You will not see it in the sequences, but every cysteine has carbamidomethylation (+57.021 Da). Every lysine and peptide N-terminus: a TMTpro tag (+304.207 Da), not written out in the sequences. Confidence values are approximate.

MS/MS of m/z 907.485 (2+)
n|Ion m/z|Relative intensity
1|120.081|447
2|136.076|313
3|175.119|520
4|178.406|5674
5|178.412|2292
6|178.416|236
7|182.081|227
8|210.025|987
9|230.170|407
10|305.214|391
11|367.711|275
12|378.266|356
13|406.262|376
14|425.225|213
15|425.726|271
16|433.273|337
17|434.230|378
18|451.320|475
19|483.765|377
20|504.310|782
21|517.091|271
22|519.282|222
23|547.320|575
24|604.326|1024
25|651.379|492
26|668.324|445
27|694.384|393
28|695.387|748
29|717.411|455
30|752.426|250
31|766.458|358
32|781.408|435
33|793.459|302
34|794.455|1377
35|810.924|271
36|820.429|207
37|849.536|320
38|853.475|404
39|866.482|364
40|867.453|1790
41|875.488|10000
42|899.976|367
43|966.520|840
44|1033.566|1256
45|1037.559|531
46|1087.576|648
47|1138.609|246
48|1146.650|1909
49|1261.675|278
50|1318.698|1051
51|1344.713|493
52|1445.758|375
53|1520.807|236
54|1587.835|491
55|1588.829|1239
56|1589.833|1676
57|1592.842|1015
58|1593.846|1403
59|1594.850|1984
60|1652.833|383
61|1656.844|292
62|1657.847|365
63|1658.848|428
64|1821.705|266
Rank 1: TM[Oxidation]DLPFLEASTLR, probability 90%
Mods: oxidation on M2; Theoretical neutral mass: 1812.9616 Da; Share of listed intensity explained: 36%; Bond coverage: 7 of 12; From protein: 1-phosphatidylinositol 4,5-bisphosphate phosphodiesterase gamma-1 (PLCG1, P19174); Location: 227-239; Neutral mass: 1812.955 Da; Order not shown by the fragments: P5-L7, A9-L12
Peak identities: [(175.119, "y1"), (547.320, "y5"), (1033.566, "y9"), (1146.650, "y10"), (1261.675, "y11"), (406.262, "b1"), (668.324, "b3"), (781.408, "b4"), (1138.609, "b7"), (1344.713, "y12-CH4SO"), (604.326, "b3-CH4SO"), (717.411, "b4-CH4SO"), (378.266, "a1"), (875.488, "prec-CH4SO++"), (120.081, "Imm-F"), (305.214, "cleaved tag")]

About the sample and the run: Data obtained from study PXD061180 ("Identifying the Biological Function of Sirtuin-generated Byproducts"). Sample organism: Homo sapiens. Conditions of this sample: strain: HCT116; material: cell lysate; extract: soluble fraction after 48-58 °C heat gradient; multiplexed treatments: water control, O-acetyl-ADP-ribose, ADP-ribose, nicotinamide, NAD, AMP (1 mM each). The protein sample was treated with trypsin for digestion. Instrument = Orbitrap Fusion Lumos; fragmentation = HCD.